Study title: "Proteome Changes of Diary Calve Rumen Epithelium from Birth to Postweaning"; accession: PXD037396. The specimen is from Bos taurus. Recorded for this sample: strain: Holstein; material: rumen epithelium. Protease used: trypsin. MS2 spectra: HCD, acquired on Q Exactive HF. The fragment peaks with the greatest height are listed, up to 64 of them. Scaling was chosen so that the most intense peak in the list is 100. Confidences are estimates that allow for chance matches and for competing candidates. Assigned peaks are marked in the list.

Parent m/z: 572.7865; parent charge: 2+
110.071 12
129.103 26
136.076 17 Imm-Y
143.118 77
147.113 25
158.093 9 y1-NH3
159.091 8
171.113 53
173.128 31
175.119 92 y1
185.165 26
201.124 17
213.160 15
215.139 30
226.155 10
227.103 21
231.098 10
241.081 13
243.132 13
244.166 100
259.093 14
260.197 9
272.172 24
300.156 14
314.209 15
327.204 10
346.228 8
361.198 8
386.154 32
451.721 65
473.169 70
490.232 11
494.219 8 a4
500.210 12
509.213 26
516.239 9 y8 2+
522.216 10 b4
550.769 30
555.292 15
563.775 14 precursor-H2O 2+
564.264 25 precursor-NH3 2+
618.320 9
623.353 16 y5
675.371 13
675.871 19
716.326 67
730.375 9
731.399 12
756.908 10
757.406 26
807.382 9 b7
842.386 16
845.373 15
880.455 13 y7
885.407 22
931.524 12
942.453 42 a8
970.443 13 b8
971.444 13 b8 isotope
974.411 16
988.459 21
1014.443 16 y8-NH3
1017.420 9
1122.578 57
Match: LEQEIATYR plus a sodium ion in place of a proton (+21.982 Da), site not determined
Conf.: fairly confident, 90%
Competing matches: none close
Measured neutral mass: 1143.558 Da